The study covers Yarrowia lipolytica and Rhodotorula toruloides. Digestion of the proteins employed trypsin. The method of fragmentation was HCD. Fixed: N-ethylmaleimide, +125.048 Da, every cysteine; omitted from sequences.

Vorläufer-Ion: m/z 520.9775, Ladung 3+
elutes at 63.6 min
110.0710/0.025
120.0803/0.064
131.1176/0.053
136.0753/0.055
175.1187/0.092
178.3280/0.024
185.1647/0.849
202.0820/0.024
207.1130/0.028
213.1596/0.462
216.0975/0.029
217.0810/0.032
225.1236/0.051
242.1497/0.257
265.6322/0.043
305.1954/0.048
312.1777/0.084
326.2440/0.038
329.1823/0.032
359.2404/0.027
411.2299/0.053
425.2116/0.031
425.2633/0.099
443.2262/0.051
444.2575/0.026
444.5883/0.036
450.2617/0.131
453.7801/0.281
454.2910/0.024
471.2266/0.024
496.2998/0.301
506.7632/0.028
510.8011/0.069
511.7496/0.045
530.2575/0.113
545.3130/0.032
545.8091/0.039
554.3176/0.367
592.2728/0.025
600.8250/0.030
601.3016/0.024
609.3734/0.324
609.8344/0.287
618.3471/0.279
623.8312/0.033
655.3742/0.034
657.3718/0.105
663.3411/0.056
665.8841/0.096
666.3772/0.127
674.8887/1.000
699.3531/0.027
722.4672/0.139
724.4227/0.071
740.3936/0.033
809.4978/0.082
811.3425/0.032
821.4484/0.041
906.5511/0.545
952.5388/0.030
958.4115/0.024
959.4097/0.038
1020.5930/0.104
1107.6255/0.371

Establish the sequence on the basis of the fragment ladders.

The precursor m/z of 520.9775 at charge 3+ translates to a neutral mass of 1559.911 Da.

The y ions, taken from the C-terminus, build up from water plus a proton (19.018):
y1 175.1187: +156.1009 = R
y2 312.1777: +137.0590 = H
y3 425.2633: +113.0856 = L/I
y4 496.2998: +71.0365 = A
y6 722.4672: +226.1674 = perhaps L/I + L/I
y7 809.4978: +87.0306 = S
y8 906.5511: +97.0533 = P
y9 1020.5930: +114.0419 = N
y10 1107.6255: +87.0325 = S
Subtracting the last y ion from MH+: 453.29 = a gap, left open

From a start of one proton (1.007), the b ions read from the N-terminal end:
b2 213.1596: +212.1523 = a gap that could be L/I + V
b3 326.2440: +113.0844 = L/I
b ion 655.3742: +329.1302 = a gap, left open
b ion 952.5388: +297.1646 = a gap, left open

From b 326.2440, y 1107.6255 and the neutral mass: 128.06 = Q
From b 952.5388, y 722.4672 and the neutral mass: 113.08 = L/I
From b 952.5388, y 496.2998 and the neutral mass: 113.09 = L/I

Combined: [212.1523 Da]LQSNPSLLALHR. These steps give only the mass of each gap. Any L could be I.

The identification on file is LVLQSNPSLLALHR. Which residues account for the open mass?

212.1523 Da is LV, whose residues add up to 212.152.
Its calculated mass is 1559.915 Da, and the precursor gives 1559.911.

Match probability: 0.99
Peak labels: imm. H 110.07 | y1 175.12 | a2 185.16 | int(SN) 202.08 | b2 213.16 | int(QS) 216.10 | int(LQ) 242.15 | y5++ 305.20 | y2 312.18 | b3 326.24 | int(LQS) 329.18 | y3 425.26 | int(LQSN) 443.23 | y12+++ 450.26 | y8++ 453.78 | y4 496.30 | y9++ 510.80 | y10-H2O++ 545.31 | y10-NH3++ 545.81 | y10++ 554.32 | y11-NH3++ 609.83 | y11++ 618.35 | b6 655.37 | y12-H2O++ 665.88 | y12-NH3++ 666.38 | y12++ 674.89 | y6 722.47 | y13++ 724.42 | y7 809.50 | b8-H2O 821.45 | y8 906.55 | b9 952.54 | y9 1020.59 | y10 1107.63